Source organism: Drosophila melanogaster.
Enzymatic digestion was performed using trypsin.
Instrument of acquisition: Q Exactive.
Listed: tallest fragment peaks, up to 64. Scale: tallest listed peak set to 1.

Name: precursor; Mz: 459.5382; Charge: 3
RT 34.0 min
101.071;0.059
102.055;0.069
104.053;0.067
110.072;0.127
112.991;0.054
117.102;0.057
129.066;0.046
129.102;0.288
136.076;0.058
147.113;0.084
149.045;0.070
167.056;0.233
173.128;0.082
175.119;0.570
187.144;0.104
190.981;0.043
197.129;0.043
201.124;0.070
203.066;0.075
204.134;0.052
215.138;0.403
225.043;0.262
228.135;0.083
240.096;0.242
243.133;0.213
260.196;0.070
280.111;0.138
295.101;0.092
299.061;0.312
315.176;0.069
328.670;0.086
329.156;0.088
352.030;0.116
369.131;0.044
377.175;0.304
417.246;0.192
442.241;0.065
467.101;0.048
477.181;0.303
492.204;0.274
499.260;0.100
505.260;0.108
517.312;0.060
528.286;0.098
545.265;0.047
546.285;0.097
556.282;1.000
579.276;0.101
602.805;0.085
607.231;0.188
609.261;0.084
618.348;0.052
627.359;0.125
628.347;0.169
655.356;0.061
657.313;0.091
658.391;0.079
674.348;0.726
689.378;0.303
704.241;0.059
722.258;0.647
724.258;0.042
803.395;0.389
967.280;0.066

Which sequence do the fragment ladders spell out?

The precursor appears at m/z 459.5382 with charge 3+; its neutral mass is 1375.593 Da.

y-ion series, C-terminus onward, starting at 19.018 (water plus a proton):
y1 175.119: +156.101 = R
y3 377.175: +202.056 = a gap that may be D + S (this step gives no order)
y4 492.204: +115.029 = D
y5 607.231: +115.027 = D
y6 722.258: +115.027 = D
Step from the final y ion to the whole peptide (MH+): 654.34 = a gap of unknown composition

Beginning at a proton (1.007), read the b ions from the N-terminus:
b ion 329.156: +328.149 = a gap of unknown composition
b ion 442.241: +113.085 = L/I
b ion 499.260: +57.019 = G
b ion 556.282: +57.022 = G
b ion 655.356: +99.074 = V

Sequence with mass gaps: (328.149 Da)LGGVDDD(202.056 Da)R. Each L may be isoleucine.

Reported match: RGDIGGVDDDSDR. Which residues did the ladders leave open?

The gap of 328.149 is RGD, calculated 328.150.
The gap of 202.056 is SD, calculated 202.059.
Calculated mass 1375.596 Da; observed 1375.593 Da.

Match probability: 99%
What each peak is: {"y(1)": 175.119, "y(3)": 377.175, "y(4)": 492.204, "y(5)": 607.231, "y(6)": 722.258, "b(3)": 329.156, "b(4)": 442.241, "b(5)": 499.260, "b(6)": 556.282, "b(7)": 655.356, "y(6)-H2O": 704.241, "a(6)": 528.286, "a(7)": 627.359, "internal IGG": 228.135}